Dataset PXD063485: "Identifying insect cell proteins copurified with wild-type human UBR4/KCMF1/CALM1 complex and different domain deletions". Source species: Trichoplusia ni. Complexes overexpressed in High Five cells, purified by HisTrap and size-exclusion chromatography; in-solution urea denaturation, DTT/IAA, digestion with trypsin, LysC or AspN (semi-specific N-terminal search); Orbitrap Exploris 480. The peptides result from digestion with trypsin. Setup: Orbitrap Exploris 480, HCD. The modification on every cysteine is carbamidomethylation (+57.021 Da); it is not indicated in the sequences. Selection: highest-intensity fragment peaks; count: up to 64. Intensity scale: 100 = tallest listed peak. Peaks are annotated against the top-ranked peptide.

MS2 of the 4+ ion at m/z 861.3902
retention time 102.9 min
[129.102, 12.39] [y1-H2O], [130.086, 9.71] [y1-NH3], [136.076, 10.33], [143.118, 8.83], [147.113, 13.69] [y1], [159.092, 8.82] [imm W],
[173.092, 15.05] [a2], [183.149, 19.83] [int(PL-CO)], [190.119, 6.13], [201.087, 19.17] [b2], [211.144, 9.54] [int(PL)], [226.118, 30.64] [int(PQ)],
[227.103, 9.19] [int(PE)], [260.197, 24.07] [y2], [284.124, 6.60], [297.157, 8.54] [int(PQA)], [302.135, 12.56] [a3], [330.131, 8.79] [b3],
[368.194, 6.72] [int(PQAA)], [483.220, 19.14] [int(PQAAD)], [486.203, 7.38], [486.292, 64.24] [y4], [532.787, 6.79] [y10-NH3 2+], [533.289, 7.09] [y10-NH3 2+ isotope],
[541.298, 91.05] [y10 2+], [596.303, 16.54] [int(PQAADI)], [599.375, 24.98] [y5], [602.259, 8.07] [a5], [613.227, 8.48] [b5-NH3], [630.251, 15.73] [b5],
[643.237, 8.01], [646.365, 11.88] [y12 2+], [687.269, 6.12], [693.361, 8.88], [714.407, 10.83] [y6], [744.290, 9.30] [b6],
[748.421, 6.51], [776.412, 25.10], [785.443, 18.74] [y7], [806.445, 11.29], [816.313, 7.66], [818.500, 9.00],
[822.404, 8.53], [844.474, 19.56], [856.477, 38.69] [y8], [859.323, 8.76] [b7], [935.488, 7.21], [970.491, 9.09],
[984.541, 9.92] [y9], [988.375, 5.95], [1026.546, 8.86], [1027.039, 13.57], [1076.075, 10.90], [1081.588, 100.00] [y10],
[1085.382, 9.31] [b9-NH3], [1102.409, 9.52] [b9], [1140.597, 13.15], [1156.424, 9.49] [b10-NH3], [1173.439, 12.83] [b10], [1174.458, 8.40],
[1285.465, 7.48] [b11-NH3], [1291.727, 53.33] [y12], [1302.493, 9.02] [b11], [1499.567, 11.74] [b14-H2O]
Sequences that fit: {"AEENWNDENAEAGSMAVDSMPLPQAADIPEIK": "very high, 99%"}
PTMs: none; Formula: C145H224N38O55S2; Theoretical neutral mass: 3441.5341 Da; Precursor error: -0.7 ppm; Bonds covered: 18 of 31; Observed mass: 3441.532 Da; Order not shown by the fragments: A1-E2, N4-W5, E8-N9, A12-M20, P21-L22, P29-E30